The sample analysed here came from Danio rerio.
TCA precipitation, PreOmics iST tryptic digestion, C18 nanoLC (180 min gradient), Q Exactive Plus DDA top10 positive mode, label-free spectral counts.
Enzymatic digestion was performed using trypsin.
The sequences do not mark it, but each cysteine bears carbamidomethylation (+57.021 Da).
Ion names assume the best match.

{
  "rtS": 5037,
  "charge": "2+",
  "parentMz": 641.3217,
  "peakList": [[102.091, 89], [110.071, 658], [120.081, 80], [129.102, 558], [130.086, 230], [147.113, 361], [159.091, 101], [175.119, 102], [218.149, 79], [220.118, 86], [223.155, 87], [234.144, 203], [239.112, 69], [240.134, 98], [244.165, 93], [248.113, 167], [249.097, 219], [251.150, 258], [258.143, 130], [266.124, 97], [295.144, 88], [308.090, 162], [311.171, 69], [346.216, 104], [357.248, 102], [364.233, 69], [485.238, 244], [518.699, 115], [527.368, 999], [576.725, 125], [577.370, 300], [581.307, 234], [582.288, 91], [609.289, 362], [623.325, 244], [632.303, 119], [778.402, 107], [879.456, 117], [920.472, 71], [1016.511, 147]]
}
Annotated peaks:
147.113  y1 +K
234.144  y2 +S
778.402  y7
879.456  y8 +T
1016.511  y9 +H
266.124  b2 +QH
129.102  y1-H2O
130.086  y1-NH3
248.113  b2-H2O
249.097  b2-NH3
240.134  int GLS-H2O
258.143  int GLS
110.071  imm. H
159.091  imm. W
Putative peptide: QHHTTGLSWSK
ID confidence: 0.99
Theoretical neutral mass: 1280.6262 Da
Cleavages seen: 5 of 10
Order not shown by the fragments: Q1-H2, T5-W9